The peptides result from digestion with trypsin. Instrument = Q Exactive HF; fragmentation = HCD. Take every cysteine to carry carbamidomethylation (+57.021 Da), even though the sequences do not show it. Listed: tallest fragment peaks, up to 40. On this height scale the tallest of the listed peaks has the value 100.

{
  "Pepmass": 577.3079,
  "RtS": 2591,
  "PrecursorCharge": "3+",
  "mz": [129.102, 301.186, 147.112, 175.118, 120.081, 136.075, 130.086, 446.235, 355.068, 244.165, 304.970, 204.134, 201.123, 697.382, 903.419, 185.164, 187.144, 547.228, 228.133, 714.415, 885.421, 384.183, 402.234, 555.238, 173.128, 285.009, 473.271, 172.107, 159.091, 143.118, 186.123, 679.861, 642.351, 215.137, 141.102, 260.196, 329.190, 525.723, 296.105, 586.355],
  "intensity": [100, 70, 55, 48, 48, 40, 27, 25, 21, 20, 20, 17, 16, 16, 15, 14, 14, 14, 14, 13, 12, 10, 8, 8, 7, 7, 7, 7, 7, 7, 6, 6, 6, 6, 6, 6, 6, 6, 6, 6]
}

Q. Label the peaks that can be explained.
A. {"147.112": "y1", "204.134": "y2", "301.186": "y3", "402.234": "y4", "473.271": "y5", "586.355": "y6", "714.415": "y7", "642.351": "b6", "903.419": "b8", "129.102": "y1-H2O", "130.086": "y1-NH3", "186.123": "y2-H2O", "228.133": "y5-H2O 2+", "697.382": "y7-NH3"}

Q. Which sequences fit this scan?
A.
  KPLTSN[Deamidated]CTIQIATPGK (90%)